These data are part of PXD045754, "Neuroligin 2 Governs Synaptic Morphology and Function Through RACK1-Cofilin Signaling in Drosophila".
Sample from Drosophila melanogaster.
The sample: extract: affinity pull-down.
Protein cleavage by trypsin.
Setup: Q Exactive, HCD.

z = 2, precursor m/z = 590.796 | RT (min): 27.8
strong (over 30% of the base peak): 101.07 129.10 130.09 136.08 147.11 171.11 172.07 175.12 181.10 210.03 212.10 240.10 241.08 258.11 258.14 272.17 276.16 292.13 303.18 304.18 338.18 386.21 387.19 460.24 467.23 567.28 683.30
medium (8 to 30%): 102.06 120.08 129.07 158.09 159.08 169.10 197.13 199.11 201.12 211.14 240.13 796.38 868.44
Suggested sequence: GGPTSTLYQEK
Match confidence: near certain
Mods: none; Elemental formula: C51H81N13O19; Intensity explained: 39%; Bonds covered: 5 of 10; Observed mass: 1179.577 Da; Residues whose order the peaks leave open: G1-P3, S5-L7, Y8-Q9
Ion assignments:
- y1, 147.11
- y2, 276.16
- y4, 567.28
- y7, 868.44
- b3, 212.10
- y1-H2O, 129.10
- y1-NH3, 130.09
- y2-H2O, 258.14
- y3-H2O, 386.21
- y3-NH3, 387.19
- imm(Q), 101.07
- imm(E), 102.06
- imm(Y), 136.08